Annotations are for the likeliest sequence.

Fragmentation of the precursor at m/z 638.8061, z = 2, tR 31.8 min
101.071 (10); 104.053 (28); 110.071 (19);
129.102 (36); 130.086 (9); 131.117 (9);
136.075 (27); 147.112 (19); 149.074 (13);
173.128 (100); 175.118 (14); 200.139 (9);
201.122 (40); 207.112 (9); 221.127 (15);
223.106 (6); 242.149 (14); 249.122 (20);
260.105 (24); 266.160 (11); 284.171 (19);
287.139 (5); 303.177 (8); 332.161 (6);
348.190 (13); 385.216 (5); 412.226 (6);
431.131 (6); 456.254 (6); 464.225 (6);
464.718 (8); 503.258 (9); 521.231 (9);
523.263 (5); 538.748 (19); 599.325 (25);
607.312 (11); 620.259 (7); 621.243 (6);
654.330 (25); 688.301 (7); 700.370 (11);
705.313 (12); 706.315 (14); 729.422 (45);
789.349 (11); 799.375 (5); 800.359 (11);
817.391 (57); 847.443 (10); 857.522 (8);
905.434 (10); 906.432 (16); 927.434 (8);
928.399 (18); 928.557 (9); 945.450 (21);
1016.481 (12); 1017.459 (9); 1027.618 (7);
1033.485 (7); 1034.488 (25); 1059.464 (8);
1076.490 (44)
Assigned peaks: 101.071 is imm(Q); 104.053 is imm(M); 110.071 is imm(H); 129.102 is y1-H2O+; 130.086 is y1-NH3+; 136.075 is imm(Y); 147.112 is y1+; 173.128 is a2+; 201.122 is b2+; 260.105 is internal MQ; 266.160 is y2-H2O+; 284.171 is y2+; 332.161 is b3+; 412.226 is y3+; 464.718 is y7-NH3++; 523.263 is y4-NH3+; 538.748 is y8++; 654.330 is y5+; 800.359 is y6-NH3+; 817.391 is y6+; 945.450 is y7+; 1059.464 is y8-NH3+; 1076.490 is y8+
Shortlist: {"SIMQYNQQHK": "very strong"}
Error: -4.2 ppm
Matched intensity: 54%
Bond coverage: 7 of 9
Neutral mass: 1275.598 Da

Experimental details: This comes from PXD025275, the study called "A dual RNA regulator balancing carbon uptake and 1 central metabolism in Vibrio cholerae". Derived from Vibrio cholerae O1 biovar El Tor str. N16961. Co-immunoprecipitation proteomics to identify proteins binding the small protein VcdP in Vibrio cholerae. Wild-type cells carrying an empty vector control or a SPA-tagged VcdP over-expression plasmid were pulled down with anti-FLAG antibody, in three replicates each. Sample details: material: cell lysate immunoprecipitate; genotype: wild type with SPA-tagged vcdP over-expression plasmid; treatment: anti-FLAG pull-down; medium: LB; time: mid-log phase. Digestion protease: trypsin. Instrument = Q Exactive Plus; fragmentation = HCD.